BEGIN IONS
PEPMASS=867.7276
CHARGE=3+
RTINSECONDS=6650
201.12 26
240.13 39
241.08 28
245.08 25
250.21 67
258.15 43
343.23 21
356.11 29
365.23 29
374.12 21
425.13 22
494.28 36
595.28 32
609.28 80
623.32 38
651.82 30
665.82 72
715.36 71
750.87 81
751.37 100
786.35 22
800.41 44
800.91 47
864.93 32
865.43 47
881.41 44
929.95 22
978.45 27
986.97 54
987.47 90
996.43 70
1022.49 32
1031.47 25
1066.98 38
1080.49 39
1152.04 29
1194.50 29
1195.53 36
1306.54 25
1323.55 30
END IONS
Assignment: LSGLANVVLHELS[Phospho]GDDDTDQNM[Oxidation]R[Label:13C(6)] (fairly confident)
Mods: phosphorylation on S13, oxidation on M22 and a heavy SILAC label on R23 | Calculated monoisotopic mass: 2600.1521 Da | Precursor mass error: +3.4 ppm | Share of listed intensity explained: 20% | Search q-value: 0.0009 | Precursor neutral mass: 2600.161 Da
Fragment assignments: 201.12 is b2 | 240.13 is b3-H2O | 258.15 is b3 | 494.28 is b10-NH3++ | 786.35 is y6 | 1031.47 is b20-H3PO4++ | 1066.98 is y19-H3PO4++ | 1080.49 is b20++ | 1152.04 is y21-H3PO4++ | 1195.53 is y22-H3PO4++

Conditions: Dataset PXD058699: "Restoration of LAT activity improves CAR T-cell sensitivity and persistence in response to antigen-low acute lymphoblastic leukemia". Sampled organism(s): Homo sapiens. Conditions of this sample: strain: Jurkat (CD22BBz CAR clone) co-incubated with NALM6; material: cells; time: 15 min co-incubation; extract: phosphopeptides (TiO2 and Fe-NTA enrichment); fraction: high pH fraction 6. Enzymatic digestion was performed using trypsin. Fragment spectra were generated by HCD and measured on Q Exactive HF-X.